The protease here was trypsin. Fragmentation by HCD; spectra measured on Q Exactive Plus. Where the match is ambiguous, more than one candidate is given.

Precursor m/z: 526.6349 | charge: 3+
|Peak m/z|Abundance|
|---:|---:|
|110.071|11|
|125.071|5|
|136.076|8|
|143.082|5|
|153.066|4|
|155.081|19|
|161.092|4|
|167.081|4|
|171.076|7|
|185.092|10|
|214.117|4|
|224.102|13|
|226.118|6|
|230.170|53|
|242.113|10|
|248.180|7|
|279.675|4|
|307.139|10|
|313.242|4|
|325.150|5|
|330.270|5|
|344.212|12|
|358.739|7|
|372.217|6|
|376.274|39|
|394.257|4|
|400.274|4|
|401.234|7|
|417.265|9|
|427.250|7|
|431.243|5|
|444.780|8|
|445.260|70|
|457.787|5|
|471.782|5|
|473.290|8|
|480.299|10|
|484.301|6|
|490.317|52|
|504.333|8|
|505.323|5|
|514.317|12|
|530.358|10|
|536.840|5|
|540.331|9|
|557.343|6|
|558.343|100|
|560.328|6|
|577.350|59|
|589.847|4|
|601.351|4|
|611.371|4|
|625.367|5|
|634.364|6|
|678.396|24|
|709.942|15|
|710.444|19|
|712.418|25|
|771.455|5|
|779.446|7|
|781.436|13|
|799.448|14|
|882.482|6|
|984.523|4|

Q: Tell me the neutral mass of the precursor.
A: (m/z − 1.00728) × 3 = 1576.883 Da.

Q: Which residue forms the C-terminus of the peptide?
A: It is lysine (K).

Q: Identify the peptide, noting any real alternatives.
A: [TMT6plex]-NTLPGSTTSNK[TMT6plex] (99%)

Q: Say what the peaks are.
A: 376.274 -> y1; 490.317 -> y2; 577.350 -> y3; 678.396 -> y4; 779.446 -> y5; 344.212 -> b1; 445.260 -> b2; 558.343 -> b3; 712.418 -> b5; 799.448 -> b6; 473.290 -> y2-NH3; 560.328 -> y3-NH3; 427.250 -> b2-H2O; 540.331 -> b3-H2O; 781.436 -> b6-H2O; 882.482 -> b7-H2O; 984.523 -> b8-NH3; 417.265 -> a2; 771.455 -> a6; 155.081 -> internal PG; 224.102 -> internal PGS-H2O; 242.113 -> internal PGS; 230.170 -> whole tag

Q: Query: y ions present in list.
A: y1, y2, y3, y4 and y5.